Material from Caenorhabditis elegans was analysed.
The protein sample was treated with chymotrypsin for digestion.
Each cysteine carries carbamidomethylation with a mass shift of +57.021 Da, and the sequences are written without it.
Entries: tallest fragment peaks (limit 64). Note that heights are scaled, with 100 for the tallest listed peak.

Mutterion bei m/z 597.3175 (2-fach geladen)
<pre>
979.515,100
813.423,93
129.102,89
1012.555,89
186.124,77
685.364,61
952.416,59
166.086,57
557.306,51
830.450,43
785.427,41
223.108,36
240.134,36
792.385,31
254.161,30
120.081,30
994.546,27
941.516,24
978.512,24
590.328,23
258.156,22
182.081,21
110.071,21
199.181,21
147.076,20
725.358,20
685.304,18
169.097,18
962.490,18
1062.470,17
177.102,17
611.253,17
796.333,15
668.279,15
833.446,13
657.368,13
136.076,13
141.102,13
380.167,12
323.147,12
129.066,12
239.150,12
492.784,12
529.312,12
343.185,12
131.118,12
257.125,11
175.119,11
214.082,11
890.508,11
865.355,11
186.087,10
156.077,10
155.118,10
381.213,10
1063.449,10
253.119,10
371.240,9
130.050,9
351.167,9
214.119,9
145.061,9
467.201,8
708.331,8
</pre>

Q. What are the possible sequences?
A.
* TRIGEQQKAY	99%

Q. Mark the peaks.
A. Y immonium at 136.076 | y1 at 182.081 | y2 at 253.119 | b2 at 258.156 | b6²⁺ at 343.185 | b3 at 371.240 | y3 at 381.213 | a5 at 529.312 | b5 at 557.306 | a6 at 657.368 | b6 at 685.364 | a7 at 785.427 | b7 at 813.423 | b8 at 941.516 | b9-H2O at 994.546 | b9 at 1012.555

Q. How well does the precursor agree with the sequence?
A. With a calculated m/z of 597.3173, the error comes to +0.3 ppm.

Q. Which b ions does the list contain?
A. b2, b3, b5, b6, b7, b8 and b9.

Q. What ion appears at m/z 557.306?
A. m/z 557.306 is assigned as b5, that is, the first 5 residues (TRIGE), charge 1+.

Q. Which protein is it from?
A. Small ribosomal subunit protein mS39 (let-630, Q9N584), residues 563 to 572.